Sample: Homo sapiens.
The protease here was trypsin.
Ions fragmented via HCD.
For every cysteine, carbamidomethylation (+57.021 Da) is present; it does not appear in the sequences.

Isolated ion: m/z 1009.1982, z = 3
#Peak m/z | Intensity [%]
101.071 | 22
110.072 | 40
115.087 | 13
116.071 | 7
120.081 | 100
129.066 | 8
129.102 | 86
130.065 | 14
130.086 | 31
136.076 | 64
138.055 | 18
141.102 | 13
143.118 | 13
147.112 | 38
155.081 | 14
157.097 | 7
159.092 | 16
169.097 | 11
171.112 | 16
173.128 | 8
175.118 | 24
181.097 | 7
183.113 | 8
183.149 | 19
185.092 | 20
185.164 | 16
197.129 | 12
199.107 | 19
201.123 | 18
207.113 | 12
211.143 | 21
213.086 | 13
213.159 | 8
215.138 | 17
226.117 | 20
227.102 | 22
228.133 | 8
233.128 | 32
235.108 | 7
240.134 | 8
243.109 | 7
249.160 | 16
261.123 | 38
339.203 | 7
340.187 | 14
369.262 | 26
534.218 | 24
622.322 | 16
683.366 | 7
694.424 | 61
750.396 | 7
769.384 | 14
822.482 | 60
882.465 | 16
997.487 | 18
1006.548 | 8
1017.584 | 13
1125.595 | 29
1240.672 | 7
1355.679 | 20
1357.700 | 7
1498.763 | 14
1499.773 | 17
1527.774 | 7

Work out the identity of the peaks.
147.11,y1
622.32,y5
769.38,y6
882.47,y7
997.49,y8
1125.60,y9
213.16,b2
369.26,b3
694.42,b6
822.48,b7
1006.55,b9
1240.67,b11
1355.68,b12
1527.77,b14
129.10,y1-H2O
130.09,y1-NH3
339.20,b6-NH3++
185.16,a2
1499.77,a14
157.10,internal-PS-CO
171.11,internal-TP-CO
181.10,internal-TP-H2O
183.15,internal-PL-CO
185.09,internal-PS
197.13,internal-TI-H2O
199.11,internal-TP
207.11,internal-SF-CO
211.14,internal-PL
215.14,internal-TI
226.12,internal-QP
233.13,internal-PY-CO
235.11,internal-SF
261.12,internal-PY
534.22,internal-PSSFD
101.07,immonium Q
120.08,immonium F
136.08,immonium Y

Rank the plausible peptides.
VIRPLDQPSSFDATPYIKDLFTCTIK (0.99)

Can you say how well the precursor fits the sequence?
That is an error of +3.2 ppm, since the calculated m/z is 1009.1950.

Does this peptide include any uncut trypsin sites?
Missed sites: 1, after K18.

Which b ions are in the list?
b2, b3, b6, b7, b9, b11, b12 and b14.

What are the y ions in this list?
y1, y5, y6, y7, y8 and y9.